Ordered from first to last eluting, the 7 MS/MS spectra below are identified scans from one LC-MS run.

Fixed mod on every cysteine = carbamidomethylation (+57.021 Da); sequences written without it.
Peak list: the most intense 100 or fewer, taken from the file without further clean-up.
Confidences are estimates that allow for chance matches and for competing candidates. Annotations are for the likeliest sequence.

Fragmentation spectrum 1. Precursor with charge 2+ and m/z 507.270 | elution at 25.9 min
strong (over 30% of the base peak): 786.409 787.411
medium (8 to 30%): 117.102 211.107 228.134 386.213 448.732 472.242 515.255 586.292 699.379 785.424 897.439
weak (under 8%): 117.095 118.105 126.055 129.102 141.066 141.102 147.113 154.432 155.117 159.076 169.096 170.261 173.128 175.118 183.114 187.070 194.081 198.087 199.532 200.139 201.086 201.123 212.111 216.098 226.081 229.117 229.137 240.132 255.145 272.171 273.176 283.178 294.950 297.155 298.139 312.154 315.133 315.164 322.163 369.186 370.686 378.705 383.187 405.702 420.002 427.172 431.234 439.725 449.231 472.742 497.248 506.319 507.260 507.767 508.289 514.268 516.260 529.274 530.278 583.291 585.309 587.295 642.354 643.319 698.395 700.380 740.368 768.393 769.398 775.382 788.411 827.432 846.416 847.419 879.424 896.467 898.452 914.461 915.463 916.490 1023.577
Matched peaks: 173.128 SL-CO internal | 175.118 y1 | 183.114 SL-H2O internal | 198.087 QS-H2O internal | 200.139 a2 | 201.086 AQ[+0.9840] internal | 201.123 SL internal | 211.107 b2-NH3 | 212.111 b2-NH3 iso1 | 216.098 QS internal | 228.134 b2 | 229.137 b2 iso1 | 255.145 y2-NH3 | 272.171 y2 | 273.176 y2 iso1 | 297.155 b3-H2O | 298.139 b3-NH3 | 315.164 b3 | 369.186 y3-NH3 | 386.213 y3 | 448.732 y8-H2O(2+) | 449.231 y8-H2O(2+) iso1 | 497.248 y4-H2O | 515.255 y4 | 516.260 y4 iso1 | 586.292 y5 | 587.295 y5 iso1 | 699.379 y6 | 700.380 y6 iso1 | 768.393 y7-H2O | 769.398 y7-H2O iso1 | 786.409 y7 | 787.411 y7 iso1 | 788.411 y7 iso2 | 897.439 y8-NH3 | 914.461 y8 | 915.463 y8 iso1
Proposed sequence: VQSLAQ[+0.9840]NPR 99%
PTMs: deamidation on Q6
Monoisotopic mass: 1012.5302 Da
Measured neutral mass: 1012.525 Da

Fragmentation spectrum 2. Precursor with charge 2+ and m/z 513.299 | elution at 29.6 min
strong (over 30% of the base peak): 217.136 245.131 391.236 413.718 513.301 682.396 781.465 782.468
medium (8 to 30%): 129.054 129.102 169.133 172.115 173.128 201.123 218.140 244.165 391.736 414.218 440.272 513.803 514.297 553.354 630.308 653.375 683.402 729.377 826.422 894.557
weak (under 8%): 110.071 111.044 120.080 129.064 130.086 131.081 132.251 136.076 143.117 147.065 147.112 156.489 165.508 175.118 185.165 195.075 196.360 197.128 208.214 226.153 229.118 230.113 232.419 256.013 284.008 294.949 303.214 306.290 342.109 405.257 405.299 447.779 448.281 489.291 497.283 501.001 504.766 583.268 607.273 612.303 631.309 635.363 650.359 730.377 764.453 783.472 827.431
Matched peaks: 110.071 immonium H | 129.102 y1-H2O | 130.086 y1-NH3 | 147.112 y1 | 201.123 VE-CO internal | 217.136 a2 | 218.140 a2 iso1 | 229.118 VE internal | 245.131 b2 | 303.214 y2 | 391.236 y6(2+) | 391.736 y6(2+) iso1 | 440.272 y3 | 447.779 y7(2+) | 448.281 y7(2+) iso1 | 513.301 prec(2+) | 513.803 prec(2+) iso1 | 553.354 y4 | 682.396 y5 | 683.402 y5 iso1 | 781.465 y6 | 782.468 y6 iso1 | 783.472 y6 iso2 | 894.557 y7
Proposed sequence: MIVELHRK 99%
PTMs: none
Monoisotopic mass: 1024.5852 Da
Measured neutral mass: 1024.583 Da

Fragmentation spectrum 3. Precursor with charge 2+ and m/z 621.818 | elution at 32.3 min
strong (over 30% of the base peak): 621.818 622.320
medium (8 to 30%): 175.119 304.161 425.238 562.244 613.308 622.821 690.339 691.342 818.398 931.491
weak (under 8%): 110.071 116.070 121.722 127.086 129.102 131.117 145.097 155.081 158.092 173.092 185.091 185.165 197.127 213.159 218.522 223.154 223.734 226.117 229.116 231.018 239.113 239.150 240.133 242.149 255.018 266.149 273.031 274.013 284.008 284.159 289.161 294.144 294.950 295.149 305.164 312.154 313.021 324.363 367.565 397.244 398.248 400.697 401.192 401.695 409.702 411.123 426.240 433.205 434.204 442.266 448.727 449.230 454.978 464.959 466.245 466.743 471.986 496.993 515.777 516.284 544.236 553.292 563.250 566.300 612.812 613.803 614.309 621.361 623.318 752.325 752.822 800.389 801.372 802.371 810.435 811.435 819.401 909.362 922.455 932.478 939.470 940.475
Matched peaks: 158.092 y1-NH3 | 175.119 y1 | 185.091 a2 | 185.165 VL-CO internal | 213.159 VL internal | 242.149 LQ internal | 284.159 a3 | 294.144 b3-H2O | 295.149 b3-H2O iso1 | 304.161 y2 | 305.164 y2 iso1 | 312.154 b3 | 397.244 a4 | 398.248 a4 iso1 | 400.697 y6-H2O(2+) | 401.192 y6-NH3(2+) | 401.695 y6-NH3(2+) iso1 | 409.702 y6(2+) | 425.238 b4 | 426.240 b4 iso1 | 433.205 y3 | 434.204 y3 iso1 | 442.266 TVLQ internal | 466.245 y7(2+) | 466.743 y7(2+) iso1 | 515.777 y8(2+) | 516.284 y8(2+) iso1 | 544.236 y4-H2O | 553.292 b5 | 562.244 y4 | 563.250 y4 iso1 | 566.300 y9(2+) | 612.812 prec-H2O(2+) | 613.308 prec-NH3(2+) | 621.818 prec(2+) | 622.320 prec(2+) iso1 | 622.821 prec(2+) iso2 | 623.318 prec(2+) iso3 | 690.339 y5 | 691.342 y5 iso1 | 800.389 y6-H2O | 801.372 y6-NH3 | 802.371 y6-NH3 iso1 | 810.435 b7 | 811.435 b7 iso1 | 818.398 y6 | 819.401 y6 iso1 | 922.455 b8-NH3 | 931.491 y7 | 939.470 b8 | 940.475 b8 iso1
Proposed sequence: [-17.0265]-QTVLQKEEER 99%
PTMs: cyclisation to pyroglutamate on the N-terminus
Monoisotopic mass: 1241.6252 Da
Measured neutral mass: 1241.621 Da

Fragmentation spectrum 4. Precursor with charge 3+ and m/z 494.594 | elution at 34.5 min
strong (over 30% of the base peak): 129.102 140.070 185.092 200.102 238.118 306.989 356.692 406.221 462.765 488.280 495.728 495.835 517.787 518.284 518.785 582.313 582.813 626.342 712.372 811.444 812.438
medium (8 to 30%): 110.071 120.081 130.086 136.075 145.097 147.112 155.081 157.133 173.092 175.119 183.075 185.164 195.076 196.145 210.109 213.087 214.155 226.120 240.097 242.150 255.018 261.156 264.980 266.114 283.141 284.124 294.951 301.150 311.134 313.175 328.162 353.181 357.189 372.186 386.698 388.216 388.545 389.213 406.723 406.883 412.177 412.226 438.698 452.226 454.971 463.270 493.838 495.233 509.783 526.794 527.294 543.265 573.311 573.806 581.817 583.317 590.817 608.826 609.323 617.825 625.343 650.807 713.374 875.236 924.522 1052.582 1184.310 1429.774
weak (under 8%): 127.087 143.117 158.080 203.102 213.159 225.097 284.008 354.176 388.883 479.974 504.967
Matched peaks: 110.071 immonium H | 129.102 y1-H2O | 130.086 y1-NH3 | 145.097 TA-CO internal | 147.112 y1 | 155.081 TA-H2O internal | 173.092 TA internal | 185.164 IV-CO internal | 200.102 AQ internal | 203.102 a2 | 213.087 b2-H2O | 213.159 IV internal | 214.155 QI-CO internal | 225.097 SH internal | 242.150 QI internal | 261.156 y2 | 283.141 TAQ-H2O internal | 284.124 b3-H2O | 301.150 TAQ internal | 313.175 y5(2+) | 328.162 AQQ internal | 356.692 y6(2+) | 372.186 y3-NH3 | 389.213 y3 | 406.221 y7(2+) | 406.723 y7(2+) iso1 | 412.177 b4-H2O | 452.226 SHVQ internal | 462.765 y8(2+) | 463.270 y8(2+) iso1 | 488.280 y4 | 517.787 y9-H2O(2+) | 518.284 y9-NH3(2+) | 518.785 y9-NH3(2+) iso1 | 526.794 y9(2+) | 527.294 y9(2+) iso1 | 581.817 y10-H2O(2+) | 582.313 y10-NH3(2+) | 582.813 y10-NH3(2+) iso1 | 583.317 y10-NH3(2+) iso2 | 590.817 y10(2+) | 617.825 y11-NH3(2+) | 625.343 y5 | 626.342 y11(2+) | 712.372 y6 | 713.374 y6 iso1 | 811.444 y7 | 924.522 y8 | 1052.582 y9
Proposed sequence: Q[+0.9840]TAQQIVSHVQNK 85%; else QTAQ[+0.9840]QIVSHVQNK 10%
Localization is not certain.
PTMs: deamidation on Q1
Monoisotopic mass: 1480.7634 Da
Measured neutral mass: 1480.760 Da

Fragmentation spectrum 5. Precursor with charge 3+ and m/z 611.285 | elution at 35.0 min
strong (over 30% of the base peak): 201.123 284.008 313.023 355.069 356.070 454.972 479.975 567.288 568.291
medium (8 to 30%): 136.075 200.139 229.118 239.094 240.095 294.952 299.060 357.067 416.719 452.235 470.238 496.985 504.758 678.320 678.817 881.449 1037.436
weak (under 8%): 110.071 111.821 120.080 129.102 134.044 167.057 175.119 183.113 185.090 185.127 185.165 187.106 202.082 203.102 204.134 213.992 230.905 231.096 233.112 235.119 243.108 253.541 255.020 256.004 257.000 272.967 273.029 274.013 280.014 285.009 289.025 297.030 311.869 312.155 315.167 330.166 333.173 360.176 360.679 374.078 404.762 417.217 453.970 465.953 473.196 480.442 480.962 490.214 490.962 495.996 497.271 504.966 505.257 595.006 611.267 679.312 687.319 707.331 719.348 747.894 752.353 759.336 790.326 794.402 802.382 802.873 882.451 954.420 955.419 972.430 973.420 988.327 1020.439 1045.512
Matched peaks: 110.071 immonium H | 129.102 y1-H2O | 136.075 immonium Y | 187.106 y2-NH3 | 201.123 a2 | 204.134 y2 | 229.118 b2 | 312.155 b3-H2O | 315.167 y3-H2O | 330.166 b3 | 333.173 y3 | 470.238 y4 | 473.196 TEQN internal | 567.288 y5 | 568.291 y5 iso1 | 678.320 y12-H2O(2+) | 678.817 y12-H2O(2+) iso1 | 679.312 y12-H2O(2+) iso2 | 687.319 y12(2+) | 794.402 y7 | 802.382 y14(2+) | 881.449 y8 | 882.451 y8 iso1 | 1020.439 b9-H2O
Proposed sequence: N[+0.9840]LTEQNSYSNIPHEGK 99%
PTMs: deamidation on N1
Monoisotopic mass: 1830.8384 Da
Measured neutral mass: 1830.833 Da

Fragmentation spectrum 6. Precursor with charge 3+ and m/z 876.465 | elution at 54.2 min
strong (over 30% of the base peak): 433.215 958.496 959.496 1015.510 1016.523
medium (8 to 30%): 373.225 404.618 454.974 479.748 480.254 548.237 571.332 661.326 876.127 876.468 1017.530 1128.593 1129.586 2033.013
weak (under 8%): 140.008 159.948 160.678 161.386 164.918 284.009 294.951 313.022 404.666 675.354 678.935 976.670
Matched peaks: 373.225 b3 | 433.215 y4 | 479.748 y9(2+) | 480.254 y9(2+) iso1 | 548.237 y5 | 571.332 b5 | 661.326 y6 | 876.127 prec(3+) | 876.468 prec(3+) iso1 | 958.496 y9 | 959.496 y9 iso1 | 1015.510 y10 | 1128.593 y11
Proposed sequence: KMLPTPIGTNSGTSLLGPSLLDGNSR selected as M+1 90%
PTMs: none
Monoisotopic mass: 2625.3796 Da
Measured neutral mass: 2626.373 Da (M+1 peak)

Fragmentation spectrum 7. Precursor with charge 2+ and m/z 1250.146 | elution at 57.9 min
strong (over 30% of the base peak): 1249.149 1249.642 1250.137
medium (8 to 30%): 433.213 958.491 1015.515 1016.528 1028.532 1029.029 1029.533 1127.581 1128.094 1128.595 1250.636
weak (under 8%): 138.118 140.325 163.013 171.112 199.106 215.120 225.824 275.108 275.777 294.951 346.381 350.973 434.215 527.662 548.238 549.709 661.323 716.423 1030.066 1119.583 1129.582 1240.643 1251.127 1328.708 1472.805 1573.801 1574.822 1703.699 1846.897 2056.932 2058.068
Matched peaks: 171.112 IG internal | 199.106 PT internal | 433.213 y4 | 434.215 y4 iso1 | 548.238 y5 | 661.323 y6 | 958.491 y9 | 1015.515 y10 | 1028.532 y21(2+) | 1029.029 y21(2+) iso1 | 1029.533 y21(2+) iso2 | 1127.581 y23(2+) | 1240.643 prec-H2O(2+) | 1249.642 prec(2+) | 1250.137 prec(2+) iso1 | 1250.636 prec(2+) iso2 | 1251.127 prec(2+) iso3 | 1328.708 y13 | 1573.801 y16
Proposed sequence: MLPTPIGTNSGTSLLGPSLLDGNSR selected as M+1 90%
PTMs: none
Monoisotopic mass: 2497.2846 Da
Measured neutral mass: 2498.277 Da (M+1 peak)

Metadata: Source species: Homo sapiens. Protease used: trypsin. The fragments were produced by HCD.